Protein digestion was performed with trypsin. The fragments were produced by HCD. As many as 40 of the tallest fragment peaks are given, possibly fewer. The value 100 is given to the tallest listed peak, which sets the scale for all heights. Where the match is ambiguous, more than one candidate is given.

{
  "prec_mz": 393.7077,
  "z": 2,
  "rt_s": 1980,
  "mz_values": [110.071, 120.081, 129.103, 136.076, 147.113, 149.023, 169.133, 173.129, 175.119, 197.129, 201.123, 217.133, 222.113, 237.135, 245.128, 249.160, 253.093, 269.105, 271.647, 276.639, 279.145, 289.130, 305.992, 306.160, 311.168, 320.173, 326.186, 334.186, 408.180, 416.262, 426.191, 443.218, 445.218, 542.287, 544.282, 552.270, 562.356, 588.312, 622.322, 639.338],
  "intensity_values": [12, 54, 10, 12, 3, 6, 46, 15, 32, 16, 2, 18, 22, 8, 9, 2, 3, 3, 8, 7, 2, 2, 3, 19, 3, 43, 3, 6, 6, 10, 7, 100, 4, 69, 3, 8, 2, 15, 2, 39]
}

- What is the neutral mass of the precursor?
  Computed: 785.401 Da. Method: (m/z − 1.00728) × 2.

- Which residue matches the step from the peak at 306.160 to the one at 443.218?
  gap=137.058; residue=histidine (H); residue mass=137.059

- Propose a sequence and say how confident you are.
  FPVHMR
Certainty: high, 99%
Could also be: none

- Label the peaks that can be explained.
  175.12 [y(1) +R], 306.16 [y(2) +M], 443.22 [y(3) +H], 542.29 [y(4) +V], 271.65 [y(4)²⁺], 639.34 [y(5) +P], 320.17 [y(5)²⁺], 245.13 [b(2) +FP], 289.13 [y(2)-NH3], 426.19 [y(3)-NH3], 326.19 [b(3)-H2O], 217.13 [a(2)], 169.13 [internal-PV-CO], 197.13 [internal-PV], 237.14 [internal-VH], 269.11 [internal-HM], 334.19 [internal-PVH], 110.07 [H immonium], 120.08 [F immonium]

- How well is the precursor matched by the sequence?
  Theoretical m/z 393.7076; mass error +0.2 ppm.

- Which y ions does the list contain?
  y1, y2, y3, y4 and y5.

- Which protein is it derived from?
  E3 ubiquitin-protein ligase NEDD4-like (NEDD4L, Q96PU5), residues 532 to 537.

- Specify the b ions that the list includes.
  b2.